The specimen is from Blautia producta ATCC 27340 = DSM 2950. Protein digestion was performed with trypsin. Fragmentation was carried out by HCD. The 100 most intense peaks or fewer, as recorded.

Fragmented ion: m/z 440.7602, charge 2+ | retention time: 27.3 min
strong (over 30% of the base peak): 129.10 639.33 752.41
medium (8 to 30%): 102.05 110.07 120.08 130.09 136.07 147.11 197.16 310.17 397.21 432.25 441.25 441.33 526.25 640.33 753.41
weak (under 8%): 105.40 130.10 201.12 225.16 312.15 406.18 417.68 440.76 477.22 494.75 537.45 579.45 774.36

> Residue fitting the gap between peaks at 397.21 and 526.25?
The residue mass of glutamate (E) is 129.04, which matches the gap of 129.04.

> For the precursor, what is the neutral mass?
Subtract 1.00728 from the m/z and multiply the result by 2: 879.506 Da.

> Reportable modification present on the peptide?
Nope.

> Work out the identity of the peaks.
102.05 immonium E; 129.10 y1-18; 130.09 y1-17; 130.10 y1-18 isotope; 136.07 immonium Y; 147.11 y1; 225.16 b2-17; 310.17 y2; 397.21 y3; 432.25 prec-17^2+; 440.76 prec^2+; 526.25 y4; 639.33 y5; 640.33 y5 isotope; 752.41 y6; 753.41 y6 isotope

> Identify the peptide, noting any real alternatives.
KLLESYK, 0.99

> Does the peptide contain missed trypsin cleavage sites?
Total missed: 1 (after K1).

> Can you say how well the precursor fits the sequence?
-0.8 ppm, based on a calculated m/z of 440.7606.

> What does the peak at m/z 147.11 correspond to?
At m/z 147.11: y1, corresponding to the last residue (K), charge 1+.

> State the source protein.
Rubrerythrin family protein (GXM18_15305, A0ABX6J9F1), residues 124 to 130.